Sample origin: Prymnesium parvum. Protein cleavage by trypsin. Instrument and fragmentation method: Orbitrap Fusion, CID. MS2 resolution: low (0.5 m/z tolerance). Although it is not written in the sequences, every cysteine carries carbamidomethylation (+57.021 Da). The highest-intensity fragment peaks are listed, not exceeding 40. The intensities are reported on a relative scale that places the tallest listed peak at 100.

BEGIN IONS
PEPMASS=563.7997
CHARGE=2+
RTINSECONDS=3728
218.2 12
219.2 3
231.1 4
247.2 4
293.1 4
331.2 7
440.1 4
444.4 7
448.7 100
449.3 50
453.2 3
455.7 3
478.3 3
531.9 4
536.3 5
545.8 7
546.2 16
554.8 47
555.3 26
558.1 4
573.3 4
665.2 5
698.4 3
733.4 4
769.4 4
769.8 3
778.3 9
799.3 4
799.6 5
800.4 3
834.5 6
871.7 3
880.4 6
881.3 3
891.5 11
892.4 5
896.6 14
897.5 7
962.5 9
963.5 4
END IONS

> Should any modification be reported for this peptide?
No modifications to list.

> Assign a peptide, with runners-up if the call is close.
ETPPEELLAK, probability 99%

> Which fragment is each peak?
y2	218.2
b2	231.1
y3	331.2
y4	444.4
y8²⁺	448.7
b5-H2O	536.3
precursor-H2O²⁺	554.8
y5	573.3
b6-H2O	665.2
b7-H2O	778.3
y7	799.6
b8-H2O	891.5
b8-H2O isotope	892.4
y8	896.6
y8 isotope	897.5
b9-H2O	962.5
b9-H2O isotope	963.5

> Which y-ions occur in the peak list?
y2, y3, y4, y5, y7 and y8.

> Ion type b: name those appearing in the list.
b2.

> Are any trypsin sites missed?
No missed cleavages.

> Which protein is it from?
serine--tRNA ligase (AB1Y20_003717, A0AB34J7L4), residues 71 to 80.